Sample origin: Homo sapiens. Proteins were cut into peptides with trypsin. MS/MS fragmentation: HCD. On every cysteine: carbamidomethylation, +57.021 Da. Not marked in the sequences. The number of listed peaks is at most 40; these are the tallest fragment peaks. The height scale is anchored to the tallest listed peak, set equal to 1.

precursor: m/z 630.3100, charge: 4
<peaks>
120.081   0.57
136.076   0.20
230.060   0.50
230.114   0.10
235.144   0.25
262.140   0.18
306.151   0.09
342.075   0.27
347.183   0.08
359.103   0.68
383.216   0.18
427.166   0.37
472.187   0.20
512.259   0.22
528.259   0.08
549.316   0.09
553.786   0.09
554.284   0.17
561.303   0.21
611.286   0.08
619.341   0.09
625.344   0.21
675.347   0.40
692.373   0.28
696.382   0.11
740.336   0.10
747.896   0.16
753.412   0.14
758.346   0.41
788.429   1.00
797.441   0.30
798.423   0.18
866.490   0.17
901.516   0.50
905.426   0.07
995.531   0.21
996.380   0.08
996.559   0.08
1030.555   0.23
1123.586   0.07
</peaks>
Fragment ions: 120.08 is imm. F | 758.35 is b6 | 692.37 is y11^2 | 512.26 is y4 | 625.34 is y5 | 995.53 is y8 | 136.08 is imm. Y | 383.22 is y3 | 798.42 is y13-H2O^2 | 866.49 is y7 | 747.90 is y12-H2O^2 | 753.41 is y6 | 740.34 is b6-H2O | 553.79 is y9-NH3^2 | 306.15 is b5-H2O^2 | 611.29 is b5-H2O | 528.26 is b4 | 347.18 is b3-H2O | 905.43 is b7 | 1123.59 is y9
ID: HLNYTEFTQ(+0.98)FLQELQLEHAR (tentative); else HLNYTEFTQFLQELQLEHAR picked at isotope +1 (tentative)
The extra dalton could be deamidation or an isotope peak.
Protein match: Electrogenic aspartate/glutamate antiporter SLC25A12, mitochondrial (SLC25A12, O75746)
Protein positions: 144-163
Species: Homo sapiens